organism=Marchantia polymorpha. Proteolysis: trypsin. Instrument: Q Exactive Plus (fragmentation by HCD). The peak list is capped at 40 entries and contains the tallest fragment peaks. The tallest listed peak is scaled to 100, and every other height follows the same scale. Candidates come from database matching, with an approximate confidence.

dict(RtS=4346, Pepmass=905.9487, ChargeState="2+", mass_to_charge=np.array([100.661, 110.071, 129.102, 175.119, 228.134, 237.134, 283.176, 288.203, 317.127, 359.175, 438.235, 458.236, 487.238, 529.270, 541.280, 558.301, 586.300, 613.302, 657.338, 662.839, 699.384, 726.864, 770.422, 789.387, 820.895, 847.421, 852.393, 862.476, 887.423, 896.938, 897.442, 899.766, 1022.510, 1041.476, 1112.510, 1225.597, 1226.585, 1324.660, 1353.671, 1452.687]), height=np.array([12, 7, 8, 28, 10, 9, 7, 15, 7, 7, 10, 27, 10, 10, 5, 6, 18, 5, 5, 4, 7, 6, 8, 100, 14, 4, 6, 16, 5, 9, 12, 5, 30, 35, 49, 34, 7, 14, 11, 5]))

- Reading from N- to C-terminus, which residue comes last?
  That is arginine (R).

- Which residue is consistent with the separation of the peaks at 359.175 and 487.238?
  The separation is 128.063, consistent with glutamine (Q) at residue mass 128.059.

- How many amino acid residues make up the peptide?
  Peptide length = 17 residues.

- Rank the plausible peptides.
  * GLGMQVIAHDPYAPADR | 0.99

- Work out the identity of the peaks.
  175.119: y1; 458.236: y4; 529.270: y5; 789.387: y7; 1041.476: y9; 1112.510: y10; 1225.597: y11; 613.302: y11 2+; 1324.660: y12; 662.839: y12 2+; 726.864: y13 2+; 820.895: y15 2+; 228.134: b3; 359.175: b4; 487.238: b5; 586.300: b6; 699.384: b7; 770.422: b8; 1022.510: b10; 1353.671: b13; 896.938: p-H2O 2+; 897.442: p-NH3 2+; 317.127: internal-GMQ; 110.071: imm. H

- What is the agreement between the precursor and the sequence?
  The calculated value is m/z 905.9489, and the resulting error is -0.2 ppm.

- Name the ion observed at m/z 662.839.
  Assignment for m/z 662.839: y12 2+, i.e. the last 12 residues (VIAHDPYAPADR), charge 2+.